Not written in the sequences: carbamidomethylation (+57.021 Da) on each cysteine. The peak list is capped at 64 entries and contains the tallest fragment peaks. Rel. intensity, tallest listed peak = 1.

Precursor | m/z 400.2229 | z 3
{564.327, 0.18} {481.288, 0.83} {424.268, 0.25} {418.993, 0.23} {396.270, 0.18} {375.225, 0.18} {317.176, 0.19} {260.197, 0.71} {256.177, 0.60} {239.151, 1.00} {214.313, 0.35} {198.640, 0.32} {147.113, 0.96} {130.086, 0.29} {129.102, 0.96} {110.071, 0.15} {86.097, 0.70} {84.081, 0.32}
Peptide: VRPAGTNQDIK
Confidence in the match: 0.99
Mods: none | Formula: C50H87N17O17 | Monoisotopic mass: 1197.6466 Da | Explained intensity: 85% | Precursor neutral mass: 1197.647 Da | Order not fixed by the main ion series: V1-R2, P3-A4, T6-Q8
Interpreted peaks: imm(K-NH3) 84.081, imm(L/I) 86.097, y1-H2O 129.102, y1-NH3 130.086, y1 147.113, b2-NH3 239.151, b2 256.177, y2 260.197, y3 375.225, a4 396.270, b4 424.268, b5 481.288, b6-H2O 564.327

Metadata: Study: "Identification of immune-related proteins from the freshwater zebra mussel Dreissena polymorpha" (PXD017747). Organism of origin: Dreissena polymorpha. The proteins underwent trypsin digestion. For these measurements the instrument was Q Exactive HF.